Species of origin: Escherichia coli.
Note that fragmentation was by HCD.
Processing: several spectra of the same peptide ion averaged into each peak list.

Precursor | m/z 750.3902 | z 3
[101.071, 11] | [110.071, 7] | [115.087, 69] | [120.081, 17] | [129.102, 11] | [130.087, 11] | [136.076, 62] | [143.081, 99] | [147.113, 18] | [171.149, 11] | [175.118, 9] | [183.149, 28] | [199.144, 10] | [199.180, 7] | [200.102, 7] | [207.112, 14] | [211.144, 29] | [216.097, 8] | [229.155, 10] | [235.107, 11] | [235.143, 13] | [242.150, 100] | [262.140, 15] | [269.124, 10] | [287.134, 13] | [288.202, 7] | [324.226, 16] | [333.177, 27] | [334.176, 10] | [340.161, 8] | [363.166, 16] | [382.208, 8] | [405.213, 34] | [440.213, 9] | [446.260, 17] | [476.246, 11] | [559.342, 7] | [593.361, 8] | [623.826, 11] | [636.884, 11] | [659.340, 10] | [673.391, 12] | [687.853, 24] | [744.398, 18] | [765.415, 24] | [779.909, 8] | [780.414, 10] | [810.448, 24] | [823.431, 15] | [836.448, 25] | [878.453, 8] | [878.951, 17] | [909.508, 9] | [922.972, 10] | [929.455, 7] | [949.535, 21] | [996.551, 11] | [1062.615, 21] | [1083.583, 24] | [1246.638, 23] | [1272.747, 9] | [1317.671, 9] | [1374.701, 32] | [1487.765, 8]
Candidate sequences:
* (carb)-VVYAQSALGAYSSVHNIIADK | 0.99
Molecular formula: C100H157N27O32 | Protein: Quinone oxidoreductase 1 (qorA, P28304) | Residues: 85-105 | Order taken from the database: none
Assignments: {"101.071": "immonium Q", "110.071": "immonium H", "115.087": "a1", "129.102": "y1-H2O", "130.087": "y1-NH3", "136.076": "immonium Y", "143.081": "b1", "147.113": "y1", "200.102": "internal AQ", "207.112": "internal YA-CO", "216.097": "internal QS", "235.107": "internal YA", "242.150": "b2", "262.140": "y2", "269.124": "internal AQS-H2O", "287.134": "internal AQS", "333.177": "y3", "334.176": "internal VYA", "363.166": "internal YAQ", "405.213": "b3", "446.260": "y4", "476.246": "b4", "559.342": "y5", "623.826": "y11++", "659.340": "y12++", "673.391": "y6", "687.853": "y13++", "744.398": "y14++", "779.909": "y15++", "780.414": "y15++ iso1", "810.448": "y7", "823.431": "y16++", "878.453": "y17-H2O++", "878.951": "y17-NH3++", "909.508": "y8", "922.972": "y18++", "996.551": "y9", "1083.583": "y10", "1246.638": "y11", "1317.671": "y12", "1374.701": "y13", "1487.765": "y14"}